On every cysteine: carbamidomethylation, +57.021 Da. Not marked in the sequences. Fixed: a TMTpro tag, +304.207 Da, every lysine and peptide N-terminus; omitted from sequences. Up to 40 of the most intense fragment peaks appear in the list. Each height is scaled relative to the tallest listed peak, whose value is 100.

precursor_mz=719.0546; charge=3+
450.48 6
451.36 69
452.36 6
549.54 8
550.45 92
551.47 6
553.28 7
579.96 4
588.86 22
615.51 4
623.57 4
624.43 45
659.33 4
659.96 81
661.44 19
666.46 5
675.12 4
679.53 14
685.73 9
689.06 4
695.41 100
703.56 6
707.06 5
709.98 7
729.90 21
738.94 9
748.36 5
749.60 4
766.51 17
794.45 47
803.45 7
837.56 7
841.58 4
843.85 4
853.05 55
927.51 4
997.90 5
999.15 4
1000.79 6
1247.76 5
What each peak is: 451.36 = y1; 452.36 = y1 isotope; 550.45 = y2; 551.47 = y2 isotope; 579.96 = b7-18(2+); 588.86 = b7(2+); 615.51 = b8-18(2+); 624.43 = b8(2+); 659.96 = b9(2+); 661.44 = b3; 679.53 = y3; 695.41 = b10(2+); 729.90 = b11-18(2+); 738.94 = b11(2+) or y11-18(2+); 766.51 = y4; 794.45 = b12-18(2+); 837.56 = y5; 853.05 = b13(2+); 1247.76 = b8
Assignment: NLEPEW(diox)AAAASEVK
Match confidence: fairly high, 85%
Other candidates: none of these [very low, 15%]
Mods: dioxidation on W6 | Monoisotopic mass: 2154.1454 Da | Error: -1.6 ppm | Share of listed intensity explained: 85% | Cleavages seen: 8 of 13

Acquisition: The specimen is from Homo sapiens. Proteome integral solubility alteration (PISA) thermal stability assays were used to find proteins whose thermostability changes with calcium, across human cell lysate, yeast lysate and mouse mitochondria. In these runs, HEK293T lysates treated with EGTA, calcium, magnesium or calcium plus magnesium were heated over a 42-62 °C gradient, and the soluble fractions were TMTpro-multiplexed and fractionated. HEK293T lysate mixed with EGTA, CaCl2, MgCl2 or both, heated 42-62 °C, soluble fraction collected; reduced, alkylated, SP3 cleanup, LysC/trypsin digestion, TMTpro labelling, fractionation; Orbitrap Eclipse LC-MS/MS. Sample details: strain: HEK293T; material: cell lysate, soluble fraction after heating; treatment: thermal gradient 42-62 °C (PISA); fraction: 2. Proteins were cut into peptides with trypsin. Measured on Orbitrap Eclipse (CID). Fragment tolerance: 0.5 m/z.